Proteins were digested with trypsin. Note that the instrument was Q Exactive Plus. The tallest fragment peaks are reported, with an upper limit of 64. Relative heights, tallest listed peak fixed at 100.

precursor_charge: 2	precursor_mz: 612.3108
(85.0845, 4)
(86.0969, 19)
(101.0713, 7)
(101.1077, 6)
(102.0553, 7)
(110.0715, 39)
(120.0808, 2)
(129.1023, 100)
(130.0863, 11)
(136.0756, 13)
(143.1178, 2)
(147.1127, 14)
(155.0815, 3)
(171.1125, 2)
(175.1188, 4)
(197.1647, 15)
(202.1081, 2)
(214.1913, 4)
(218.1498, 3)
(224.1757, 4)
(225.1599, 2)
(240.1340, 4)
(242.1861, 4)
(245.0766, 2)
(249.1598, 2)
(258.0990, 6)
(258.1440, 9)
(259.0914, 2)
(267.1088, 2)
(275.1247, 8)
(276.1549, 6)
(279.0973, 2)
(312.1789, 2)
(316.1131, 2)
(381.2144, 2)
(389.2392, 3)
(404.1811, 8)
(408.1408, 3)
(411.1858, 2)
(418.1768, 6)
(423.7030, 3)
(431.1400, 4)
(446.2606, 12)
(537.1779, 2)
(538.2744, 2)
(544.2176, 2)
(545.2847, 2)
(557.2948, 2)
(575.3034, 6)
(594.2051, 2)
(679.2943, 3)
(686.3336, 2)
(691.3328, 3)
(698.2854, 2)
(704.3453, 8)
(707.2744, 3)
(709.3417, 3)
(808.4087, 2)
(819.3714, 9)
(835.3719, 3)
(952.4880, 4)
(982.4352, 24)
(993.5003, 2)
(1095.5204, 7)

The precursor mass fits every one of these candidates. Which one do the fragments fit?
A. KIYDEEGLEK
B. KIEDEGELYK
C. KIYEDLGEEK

A, that is, KIYDEEGLEK. Count the b and y ions that match: 10 for A, 4 for B and 7 for C.

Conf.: firm, 99%
Peaks accounted for: {"y1+": 147.11, "y2+": 276.15, "y3+": 389.24, "y4+": 446.26, "y5+": 575.30, "y6+": 704.35, "y7+": 819.37, "y8+": 982.44, "y9+": 1095.52, "b2+": 242.19, "y1-H2O+": 129.10, "y1-NH3+": 130.09, "y2-H2O+": 258.14, "y5-H2O+": 557.29, "y6-H2O+": 686.33, "b2-H2O+": 224.18, "b2-NH3+": 225.16, "a1+": 101.11, "a2+": 214.19, "internal EEG": 316.11, "internal YDE": 408.14, "internal DEEG": 431.14, "L/I immonium": 86.10, "E immonium": 102.06, "Y immonium": 136.08}